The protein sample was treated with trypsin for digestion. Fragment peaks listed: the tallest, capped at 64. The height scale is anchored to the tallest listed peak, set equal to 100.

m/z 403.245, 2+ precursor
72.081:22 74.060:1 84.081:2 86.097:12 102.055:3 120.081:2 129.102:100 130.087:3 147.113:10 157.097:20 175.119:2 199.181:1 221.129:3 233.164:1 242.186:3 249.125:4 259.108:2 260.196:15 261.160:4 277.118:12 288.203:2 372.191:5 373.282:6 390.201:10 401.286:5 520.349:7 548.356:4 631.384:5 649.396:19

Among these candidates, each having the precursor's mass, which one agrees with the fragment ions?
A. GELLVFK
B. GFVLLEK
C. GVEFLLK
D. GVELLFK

Option C. In terms of matched b and y ions, the counts are 1 for A, 1 for B, 6 for C and 4 for D.

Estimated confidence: high
Interpreted peaks: imm(V) at 72.081; imm(K-NH3) at 84.081; imm(L/I) at 86.097; imm(E) at 102.055; imm(F) at 120.081; a2 at 129.102; y1-NH3 at 130.087; y1 at 147.113; b2 at 157.097; internal FL-CO at 233.164; y2-H2O at 242.186; internal EF-CO at 249.125; internal EF-H2O at 259.108; y2 at 260.196; internal FL at 261.160; internal EF at 277.118; internal EFL-H2O at 372.191; y3 at 373.282; internal EFL at 390.201; y4 at 520.349; y5-H2O at 631.384; y5 at 649.396